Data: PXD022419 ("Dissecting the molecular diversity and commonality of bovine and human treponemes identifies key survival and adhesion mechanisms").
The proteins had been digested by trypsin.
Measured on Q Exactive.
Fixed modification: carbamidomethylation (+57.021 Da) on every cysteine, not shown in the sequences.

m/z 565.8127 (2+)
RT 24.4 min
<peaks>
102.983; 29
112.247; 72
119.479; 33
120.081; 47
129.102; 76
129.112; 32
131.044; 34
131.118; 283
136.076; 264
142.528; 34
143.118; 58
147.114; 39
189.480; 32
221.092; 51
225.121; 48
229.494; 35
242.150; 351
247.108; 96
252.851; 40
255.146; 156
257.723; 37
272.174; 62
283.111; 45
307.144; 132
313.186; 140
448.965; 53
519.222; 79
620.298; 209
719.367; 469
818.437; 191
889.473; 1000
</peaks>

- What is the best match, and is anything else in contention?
    IQAVVSSSSPR 99%

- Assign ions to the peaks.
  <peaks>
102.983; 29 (unknown)
112.247; 72 (unknown)
119.479; 33 (unknown)
120.081; 47 (unknown)
129.102; 76 (unknown)
129.112; 32 (unknown)
131.044; 34 (unknown)
131.118; 283 (unknown)
136.076; 264 (unknown)
142.528; 34 (unknown)
143.118; 58 (unknown)
147.114; 39 (unknown)
189.480; 32 (unknown)
221.092; 51 (unknown)
225.121; 48 (b2-NH3)
229.494; 35 (unknown)
242.150; 351 (b2)
247.108; 96 (unknown)
252.851; 40 (unknown)
255.146; 156 (y2-NH3)
257.723; 37 (unknown)
272.174; 62 (y2)
283.111; 45 (unknown)
307.144; 132 (unknown)
313.186; 140 (b3)
448.965; 53 (unknown)
519.222; 79 (unknown)
620.298; 209 (y6)
719.367; 469 (y7)
818.437; 191 (y8)
889.473; 1000 (y9)
</peaks>

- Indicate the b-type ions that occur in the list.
  b2 and b3.